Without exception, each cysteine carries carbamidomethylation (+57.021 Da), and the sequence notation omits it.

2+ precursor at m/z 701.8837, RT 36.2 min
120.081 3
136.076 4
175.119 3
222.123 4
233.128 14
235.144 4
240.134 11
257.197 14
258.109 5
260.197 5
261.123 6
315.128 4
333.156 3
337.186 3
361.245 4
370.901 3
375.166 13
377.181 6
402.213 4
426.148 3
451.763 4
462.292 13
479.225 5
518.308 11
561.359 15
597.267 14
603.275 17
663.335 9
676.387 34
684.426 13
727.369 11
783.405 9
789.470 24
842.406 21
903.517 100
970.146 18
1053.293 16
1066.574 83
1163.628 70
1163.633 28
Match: (pyro)-QKPYNLDVTTLK 99%
PTMs: cyclisation to pyroglutamate on the N-terminus | Share of listed intensity explained: 67% | Bond coverage: 9 of 11 | Protein: DNA-directed RNA polymerase subunit alpha (rpoA, Q8HUH2) | Protein positions: 177-188 | Taxon: Chlamydomonas reinhardtii | Order taken from the database: Q1-K2, L11-K12
Fragment ions: y2 +LK 260.20 | y3 +T 361.25 | y4 +T 462.29 | y5 +V 561.36 | y6 +D 676.39 | y7 +L 789.47 | y8 +N 903.52 | y9 +Y 1066.57 | y10 +P 1163.63 | b2 +(pyro)-QK 240.13 | b3 +P 337.19 | b6 +YNL 727.37 | b7 +D 842.41 | b2-H2O 222.12 | b5-NH3 597.27 | internal-PY-CO 233.13 | internal-PY 261.12 | internal-PYN 375.17 | internal-PYNLD 603.28 | imm. Y 136.08

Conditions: The sample originates from Chlamydomonas reinhardtii. Recorded for this sample: material: cells, membrane-enriched pellet; treatment: control (UV-B blocked); time: 16 h; medium: High Salt Medium. For digestion, trypsin was used. Spectrometer: Q Exactive HF.